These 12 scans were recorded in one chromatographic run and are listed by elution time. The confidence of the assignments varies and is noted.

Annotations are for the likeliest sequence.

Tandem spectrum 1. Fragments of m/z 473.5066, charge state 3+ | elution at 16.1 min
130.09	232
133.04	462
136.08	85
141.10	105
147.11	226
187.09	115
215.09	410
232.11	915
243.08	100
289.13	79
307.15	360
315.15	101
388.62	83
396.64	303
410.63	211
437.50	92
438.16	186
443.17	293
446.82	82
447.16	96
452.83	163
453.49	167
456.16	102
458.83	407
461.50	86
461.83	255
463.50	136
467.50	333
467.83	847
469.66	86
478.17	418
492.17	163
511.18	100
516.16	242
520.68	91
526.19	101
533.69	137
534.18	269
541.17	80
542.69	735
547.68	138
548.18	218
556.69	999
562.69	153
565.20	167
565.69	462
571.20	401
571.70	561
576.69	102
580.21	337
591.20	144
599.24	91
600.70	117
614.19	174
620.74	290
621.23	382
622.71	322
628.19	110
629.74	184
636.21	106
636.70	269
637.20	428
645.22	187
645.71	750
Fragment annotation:
147.11	y1 +K
307.15	y2 +C(cam)
637.20	y4 +YE(ca)
580.21	y9++
629.74	y10++ +V
130.09	y1-NH3
289.13	y2-H2O
571.20	y9-H2O++
571.70	y9-NH3++
620.74	y10-H2O++
621.23	b5-NH3
133.04	a1
232.11	a2
467.50	prec-H2O+++
467.83	prec-NH3+++
136.08	immonium Y
Shortlist:
#1 C(cam)VNTYGSYEC(cam)K and a calcium ion in place of two protons (+37.947 Da), position not fixed by the fragments, probability 90%

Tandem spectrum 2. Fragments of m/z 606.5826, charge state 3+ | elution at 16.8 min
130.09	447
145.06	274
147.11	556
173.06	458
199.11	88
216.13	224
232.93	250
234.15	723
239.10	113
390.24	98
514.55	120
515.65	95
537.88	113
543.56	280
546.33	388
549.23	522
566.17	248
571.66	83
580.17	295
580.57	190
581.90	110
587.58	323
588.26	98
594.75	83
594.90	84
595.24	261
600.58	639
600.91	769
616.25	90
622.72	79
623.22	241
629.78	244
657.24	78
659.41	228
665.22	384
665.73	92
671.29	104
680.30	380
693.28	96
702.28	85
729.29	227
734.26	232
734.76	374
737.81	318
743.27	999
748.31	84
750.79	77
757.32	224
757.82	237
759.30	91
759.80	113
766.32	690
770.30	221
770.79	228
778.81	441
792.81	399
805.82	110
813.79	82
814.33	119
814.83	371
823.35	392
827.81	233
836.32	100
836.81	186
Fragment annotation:
147.11	y1 +K
234.15	y2 +S
390.24	y4 +GV
546.33	y6 +GV
659.41	y7 +I
629.78	y12++
680.30	y13++ +T
737.81	y14++ +D
766.32	y15++ +G
823.35	y16++ +N
549.23	y16+++
587.58	y17+++ +D
173.06	b2 +GD
130.09	y1-NH3
216.13	y2-H2O
671.29	y13-H2O++
757.32	y15-H2O++
814.33	y16-H2O++
814.83	y16-NH3++
145.06	a2
600.58	prec-H2O+++
600.91	prec-NH3+++
757.82	y15-H2O++ 13C
Shortlist:
#1 GDNGDTAC(cam)SNEIGVGVSK + a calcium ion in place of two protons (+37.947 Da) (site open), probability 90%

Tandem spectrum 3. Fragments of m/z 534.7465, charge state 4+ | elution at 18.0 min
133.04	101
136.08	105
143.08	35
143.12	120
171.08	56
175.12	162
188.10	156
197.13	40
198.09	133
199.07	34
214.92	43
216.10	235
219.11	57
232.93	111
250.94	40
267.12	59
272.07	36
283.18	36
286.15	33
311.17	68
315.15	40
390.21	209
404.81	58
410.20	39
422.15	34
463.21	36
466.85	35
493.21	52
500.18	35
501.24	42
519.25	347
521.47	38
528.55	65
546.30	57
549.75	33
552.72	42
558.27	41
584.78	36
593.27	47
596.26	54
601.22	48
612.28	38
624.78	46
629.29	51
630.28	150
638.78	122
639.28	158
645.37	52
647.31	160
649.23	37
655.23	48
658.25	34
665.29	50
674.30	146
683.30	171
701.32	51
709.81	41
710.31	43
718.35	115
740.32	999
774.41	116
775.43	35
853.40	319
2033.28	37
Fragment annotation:
175.12	y1 +R
390.21	y3 +NT
519.25	y4 +E
647.31	y5 +Q
718.35	y6 +A
624.78	y11++
638.78	b9++
674.30	b10++ +A
709.81	b11++ +A
501.24	y4-H2O
629.29	y5-H2O
630.28	y5-NH3
315.15	y5-H2O++
701.32	y6-NH3
558.27	y10-H2O++
272.07	b2-H2O
493.21	b7-H2O++
549.75	b8-H2O++
665.29	b10-H2O++
133.04	immonium C(cam)
136.08	immonium Y
639.28	b9++ 13C
710.31	b11++ 13C
Shortlist:
#1 EC(cam)YLKH(cam)DLC(cam)AAAQENTR, probability 30%
#2 (cam)-EC(cam)YLKHDLC(cam)AAAQENTR, probability 20%
#3 EC(cam)YLK(cam)HDLC(cam)AAAQENTR, probability 15%

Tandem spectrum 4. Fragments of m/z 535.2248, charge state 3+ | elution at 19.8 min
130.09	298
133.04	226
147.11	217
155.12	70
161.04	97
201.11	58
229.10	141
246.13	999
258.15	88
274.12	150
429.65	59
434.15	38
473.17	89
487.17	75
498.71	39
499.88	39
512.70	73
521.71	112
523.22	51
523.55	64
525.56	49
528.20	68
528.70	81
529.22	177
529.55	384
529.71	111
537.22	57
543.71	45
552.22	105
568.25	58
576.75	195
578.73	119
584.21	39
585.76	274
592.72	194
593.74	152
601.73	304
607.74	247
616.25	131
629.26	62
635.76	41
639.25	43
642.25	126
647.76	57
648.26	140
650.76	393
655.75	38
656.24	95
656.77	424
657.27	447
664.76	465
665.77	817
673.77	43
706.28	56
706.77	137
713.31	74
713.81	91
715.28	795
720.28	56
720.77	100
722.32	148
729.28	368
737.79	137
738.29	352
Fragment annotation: none made
Shortlist: no reliable match

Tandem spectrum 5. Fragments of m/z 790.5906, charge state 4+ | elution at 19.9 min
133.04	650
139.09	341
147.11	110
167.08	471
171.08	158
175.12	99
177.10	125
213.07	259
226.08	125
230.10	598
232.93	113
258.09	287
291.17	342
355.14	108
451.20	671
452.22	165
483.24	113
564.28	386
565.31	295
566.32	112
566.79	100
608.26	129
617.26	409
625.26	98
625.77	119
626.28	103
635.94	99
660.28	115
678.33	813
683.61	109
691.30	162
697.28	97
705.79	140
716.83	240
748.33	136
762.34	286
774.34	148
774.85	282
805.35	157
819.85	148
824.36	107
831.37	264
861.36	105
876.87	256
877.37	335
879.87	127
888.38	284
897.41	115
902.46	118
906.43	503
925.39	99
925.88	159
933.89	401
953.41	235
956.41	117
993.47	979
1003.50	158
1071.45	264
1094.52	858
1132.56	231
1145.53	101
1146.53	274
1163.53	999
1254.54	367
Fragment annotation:
147.11	y1 +K
258.09	b2 +C(cam)P
355.14	b3 +P
660.28	b6 +GFT
925.39	b8 +QH
625.77	b11++ +H(ox)TA
705.79	b12++ +C(cam)
762.34	b13++ +I
819.85	b14++ +D
876.87	b15++ +N
933.89	b16++ +N
1146.53	y11-H2O
617.26	b11-NH3++
697.28	b12-NH3++
133.04	a1
230.10	a2
897.41	a8
877.37	b15++ 13C
Shortlist:
#1 C(cam)PPGFTQHH(ox)TAC(cam)IDNNEC(cam)GSQPSLC(cam)GAK, probability 15%
#2 C(cam)PP(ox)GFTQHHTAC(cam)IDNNEC(cam)GSQPSLC(cam)GAK, probability 15%
#3 C(cam)PPGFTQH(ox)HTAC(cam)IDNNEC(cam)GSQPSLC(cam)GAK, probability 10%

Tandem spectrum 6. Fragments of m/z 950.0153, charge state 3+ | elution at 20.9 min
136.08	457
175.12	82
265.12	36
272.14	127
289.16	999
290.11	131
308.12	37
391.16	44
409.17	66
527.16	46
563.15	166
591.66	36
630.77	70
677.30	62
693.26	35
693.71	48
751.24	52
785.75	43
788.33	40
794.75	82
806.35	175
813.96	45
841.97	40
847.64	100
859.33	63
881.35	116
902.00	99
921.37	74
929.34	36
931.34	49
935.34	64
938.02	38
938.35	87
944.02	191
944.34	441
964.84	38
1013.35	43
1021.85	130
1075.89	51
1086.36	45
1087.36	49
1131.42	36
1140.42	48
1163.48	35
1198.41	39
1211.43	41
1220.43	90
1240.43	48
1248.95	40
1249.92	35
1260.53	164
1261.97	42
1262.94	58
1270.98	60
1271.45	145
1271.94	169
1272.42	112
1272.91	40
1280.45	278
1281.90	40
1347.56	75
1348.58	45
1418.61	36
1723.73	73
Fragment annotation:
175.12	y1 +R
289.16	y2 +N
677.30	y5 +C(cam)LD
806.35	y6 +E
921.37	y7 +D
1163.48	y9 +NQ
1260.53	y10 +P
630.77	y10++
1347.56	y11 +S
1418.61	y12 +A
1723.73	y15 +GFT
1075.89	y18++ +C(cam)ND(k)
1140.42	y19++ +E
1220.43	y20++ +C(cam)
1270.98	y21++ +T
847.64	y21+++
902.00	y22+++ +Y
308.12	b3 +GSY
409.17	b4 +T
272.14	y2-NH3
788.33	y6-H2O
1131.42	y19-H2O++
1211.43	y20-H2O++
1261.97	y21-H2O++
290.11	b3-H2O
391.16	b4-H2O
944.02	prec-H2O+++
944.34	prec-NH3+++
265.12	int. YT
136.08	immonium Y
Shortlist:
#1 GSYTC(cam)EC(cam)NDGFTASPNQDEC(cam)LDNR plus a potassium ion in place of a proton (+37.956 Da), site not determined, probability 90%

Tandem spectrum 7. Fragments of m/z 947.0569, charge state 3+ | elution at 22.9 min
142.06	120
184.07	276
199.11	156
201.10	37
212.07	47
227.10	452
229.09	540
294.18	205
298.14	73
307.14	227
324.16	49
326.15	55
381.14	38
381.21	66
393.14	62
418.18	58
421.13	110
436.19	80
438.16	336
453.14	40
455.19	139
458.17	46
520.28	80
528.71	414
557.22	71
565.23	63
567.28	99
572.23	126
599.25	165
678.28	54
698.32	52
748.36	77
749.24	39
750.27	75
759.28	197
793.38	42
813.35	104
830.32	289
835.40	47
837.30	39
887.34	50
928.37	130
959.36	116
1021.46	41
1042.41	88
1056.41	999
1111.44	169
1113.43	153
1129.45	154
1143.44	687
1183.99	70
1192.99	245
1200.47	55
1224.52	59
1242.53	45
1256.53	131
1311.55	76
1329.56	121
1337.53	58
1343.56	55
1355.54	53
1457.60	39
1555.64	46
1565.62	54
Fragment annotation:
307.14	y2 +C(cam)K
436.19	y3 +E
599.25	y4 +Y
759.28	y5 +C(cam)
830.32	y6 +A
959.36	y7 +E
1056.41	y8 +P
528.71	y8++
1143.44	y9 +S
572.23	y9++
1256.53	y10 +L
1343.56	y11 +S
1457.60	y12 +N
1192.99	y21++
229.09	b2 +(cam)-GN
326.15	b3 +P
455.19	b4 +E
748.36	b7 +PPV
835.40	b8 +S
1021.46	b10 +GE
418.18	y3-H2O
1183.99	y21-H2O++
212.07	b2-NH3
438.16	b4-NH3
1565.62	b15-H2O
201.10	a2
199.11	int. PE-CO
227.10	int. PE
294.18	int. PPV
298.14	int. PEA
324.16	int. PEP
381.21	int. PPVS
453.14	int. C(cam)YE
458.17	int. PEAC(cam)
520.28	int. PEPPV
567.28	int. PPVSGE
750.27	int. PEAC(cam)YE
Shortlist:
#1 (cam)-GNPEPPVSGEMDDNSLSPEAC(cam)YEC(cam)K, probability 70%

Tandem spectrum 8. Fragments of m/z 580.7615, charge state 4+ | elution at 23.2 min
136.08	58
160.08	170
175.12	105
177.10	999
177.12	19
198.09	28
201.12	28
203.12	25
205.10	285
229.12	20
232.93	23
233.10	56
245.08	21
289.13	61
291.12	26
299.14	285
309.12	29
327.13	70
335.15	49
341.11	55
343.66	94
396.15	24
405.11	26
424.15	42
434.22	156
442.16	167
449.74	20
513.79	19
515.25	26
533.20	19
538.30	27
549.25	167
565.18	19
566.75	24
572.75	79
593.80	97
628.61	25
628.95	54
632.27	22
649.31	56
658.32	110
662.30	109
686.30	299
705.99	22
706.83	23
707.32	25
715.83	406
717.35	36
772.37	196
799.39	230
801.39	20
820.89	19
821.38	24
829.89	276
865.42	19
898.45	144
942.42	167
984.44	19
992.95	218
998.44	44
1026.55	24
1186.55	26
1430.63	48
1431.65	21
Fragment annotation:
175.12	y1 +R
335.15	y2 +C(cam)
434.22	y3 +V
549.25	y4 +D
686.30	y5 +H
343.66	y5++
799.39	y6 +I
898.45	y7 +V
449.74	y7++
1026.55	y8 +K
513.79	y8++
593.80	y9++ +C(cam)
658.32	y10++ +E
715.83	y11++ +D
772.37	y12++ +I
515.25	y12+++
829.89	y13++ +D
942.42	y16++ +N(-nh3)GA
628.61	y16+++
992.95	y17++ +T
662.30	y17+++
705.99	y18+++ +M
205.10	b2 +GF
649.31	y10-H2O++
706.83	y11-H2O++
707.32	y11-NH3++
820.89	y13-H2O++
821.38	y13-NH3++
984.44	b18-H2O++
177.10	a2
201.12	int. DI-CO
229.12	int. DI
233.10	int. MT
245.08	int. DE
289.13	int. C(cam)K
327.13	int. TN(-nh3)GA
341.11	int. N(-nh3)GAD
405.11	int. DEC(cam)
533.20	int. DEC(cam)K
628.95	y16+++ 13C
Shortlist:
#1 GFMTN(-nh3)GADIDEC(cam)KVIHDVC(cam)R, probability 70%

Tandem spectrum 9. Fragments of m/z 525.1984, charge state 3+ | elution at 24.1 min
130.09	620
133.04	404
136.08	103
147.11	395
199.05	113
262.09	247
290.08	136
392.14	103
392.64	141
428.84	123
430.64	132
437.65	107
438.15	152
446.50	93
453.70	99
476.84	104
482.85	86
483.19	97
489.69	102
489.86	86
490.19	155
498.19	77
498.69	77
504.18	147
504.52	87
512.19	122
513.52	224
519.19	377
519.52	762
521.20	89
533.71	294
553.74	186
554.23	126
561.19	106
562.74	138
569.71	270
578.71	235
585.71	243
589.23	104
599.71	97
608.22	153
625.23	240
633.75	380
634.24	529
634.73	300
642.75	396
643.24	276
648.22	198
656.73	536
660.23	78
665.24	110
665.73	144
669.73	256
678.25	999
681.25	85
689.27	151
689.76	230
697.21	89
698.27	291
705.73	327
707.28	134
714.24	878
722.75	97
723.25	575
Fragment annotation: none made
Shortlist: no peptide assigned

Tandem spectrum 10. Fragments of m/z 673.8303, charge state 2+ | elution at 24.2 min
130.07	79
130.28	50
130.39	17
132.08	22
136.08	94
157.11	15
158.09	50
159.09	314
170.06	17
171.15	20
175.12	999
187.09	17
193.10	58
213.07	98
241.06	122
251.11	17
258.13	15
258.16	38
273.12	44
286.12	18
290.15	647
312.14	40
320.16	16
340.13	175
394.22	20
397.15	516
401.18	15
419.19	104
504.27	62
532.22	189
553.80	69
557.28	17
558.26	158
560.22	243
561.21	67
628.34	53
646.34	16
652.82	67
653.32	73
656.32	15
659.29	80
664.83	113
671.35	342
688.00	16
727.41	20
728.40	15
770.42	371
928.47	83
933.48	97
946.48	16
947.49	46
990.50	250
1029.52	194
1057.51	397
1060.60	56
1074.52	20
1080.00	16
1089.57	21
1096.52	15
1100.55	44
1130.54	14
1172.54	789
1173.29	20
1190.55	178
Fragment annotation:
175.12	y1 +R
290.15	y2 +D
419.19	y3 +E
394.22	y6++ +VLR
504.27	y8++ +GY
553.80	y9++ +V
241.06	b2 +C(pyrocam)P
340.13	b3 +V
397.15	b4 +G
560.22	b5 +Y
659.29	b6 +V
928.47	b8 +LR
1057.51	b9 +E
1172.54	b10 +D
157.11	y1-H2O
158.09	y1-NH3
273.12	y2-NH3
401.18	y3-H2O
557.28	y4-H2O
558.26	y4-NH3
671.35	y5-NH3
770.42	y6-NH3
933.48	y7-NH3
990.50	y8-NH3
1089.57	y9-NH3
213.07	a2
312.14	a3
532.22	a5
1029.52	a9
664.83	prec-H2O++
320.16	int. VGY
136.08	immonium Y
Shortlist:
#1 C(pyrocam)PVGYVLREDR, probability 75%

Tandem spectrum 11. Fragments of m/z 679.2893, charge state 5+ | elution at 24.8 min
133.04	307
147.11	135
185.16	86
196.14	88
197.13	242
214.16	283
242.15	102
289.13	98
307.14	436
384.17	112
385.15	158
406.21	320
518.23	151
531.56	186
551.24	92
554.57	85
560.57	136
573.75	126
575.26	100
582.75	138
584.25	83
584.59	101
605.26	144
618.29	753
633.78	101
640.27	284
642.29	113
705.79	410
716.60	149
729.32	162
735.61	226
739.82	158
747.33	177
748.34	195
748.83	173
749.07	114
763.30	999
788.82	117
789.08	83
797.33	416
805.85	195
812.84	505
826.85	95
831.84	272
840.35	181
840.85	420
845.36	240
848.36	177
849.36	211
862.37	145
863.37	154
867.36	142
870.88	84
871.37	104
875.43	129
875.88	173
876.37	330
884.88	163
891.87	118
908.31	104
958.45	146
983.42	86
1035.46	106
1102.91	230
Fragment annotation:
147.11	y1 +K
307.14	y2 +C(cam)
406.21	y3 +V
618.29	y5 +PD
747.33	y6 +E
875.43	y7 +K
1035.46	y8 +C(cam)
518.23	y8++
582.75	y9++ +E
640.27	y10++ +D
705.79	y11++ +M
763.30	y12++ +D
812.84	y13++ +V
848.36	y14++ +A
891.87	y15++ +S
716.60	y18+++ +PD(ca)D
1102.91	y19++ +G
735.61	y19+++
242.15	b2 +QI
863.37	b8
289.13	y2-H2O
729.32	y6-H2O
573.75	y9-H2O++
384.17	b3-H2O
385.15	b3-NH3
845.36	b8-H2O
958.45	b9-H2O
214.16	a2
133.04	immonium C(cam)
Shortlist:
#1 QIC(cam)PYGSGIIVGPDDSAVDMDEC(cam)KEPDVC(cam)K plus a calcium ion in place of two protons (+37.947 Da), site not determined, probability 90%

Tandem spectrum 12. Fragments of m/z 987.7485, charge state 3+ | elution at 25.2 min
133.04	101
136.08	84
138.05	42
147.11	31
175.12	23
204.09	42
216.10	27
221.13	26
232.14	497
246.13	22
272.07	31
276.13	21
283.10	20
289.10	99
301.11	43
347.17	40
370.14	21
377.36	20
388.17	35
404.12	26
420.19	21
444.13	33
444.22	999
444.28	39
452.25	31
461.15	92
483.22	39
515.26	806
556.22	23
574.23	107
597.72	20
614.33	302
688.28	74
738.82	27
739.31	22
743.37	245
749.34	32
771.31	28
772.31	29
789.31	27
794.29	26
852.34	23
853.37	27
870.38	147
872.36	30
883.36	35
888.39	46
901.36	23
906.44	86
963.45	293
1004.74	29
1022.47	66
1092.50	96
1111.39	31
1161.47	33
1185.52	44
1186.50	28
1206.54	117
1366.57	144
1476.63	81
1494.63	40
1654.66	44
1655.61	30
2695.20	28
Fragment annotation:
175.12	y1 +R
232.14	y2 +G
347.17	y3 +D
444.22	y4 +P
515.26	y5 +A
614.33	y6 +V
743.37	y7 +E
906.44	y8 +Y
963.45	y9 +G
1092.50	y10 +E
1206.54	y11 +N
1366.57	y12 +C(cam)
1494.63	y13 +Q
1654.66	y14 +C(cam)
301.11	b3 +N(deam)GQ
461.15	b4 +C(cam)
574.23	b5 +I
688.28	b6 +N
789.31	b7 +T
888.39	b8 +V
1476.63	y13-H2O
738.82	y13-H2O++
739.31	y13-NH3++
883.36	y15-NH3++
283.10	b3-H2O
556.22	b5-H2O
771.31	b7-H2O
870.38	b8-H2O
216.10	int. NT
276.13	int. FQ
289.10	int. QC(cam)
388.17	int. C(cam)IN
420.19	int. GSFQ
133.04	immonium C(cam)
136.08	immonium Y
772.31	b7-H2O 13C
Shortlist:
#1 N(deam)GQC(cam)INTVGSFQC(cam)QC(cam)NEGYEVAPDGR, probability 98%

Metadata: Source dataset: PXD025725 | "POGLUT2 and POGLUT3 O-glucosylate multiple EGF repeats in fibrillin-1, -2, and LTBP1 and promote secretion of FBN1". The sample material stems from Homo sapiens. Recorded for this sample: strain: HEK293T; material: recombinant protein purified from conditioned medium; genotype: wild type; protein: FBN1 C-terminal fragment. Digestion: trypsin. Note that the data were acquired on Q Exactive with HCD fragmentation.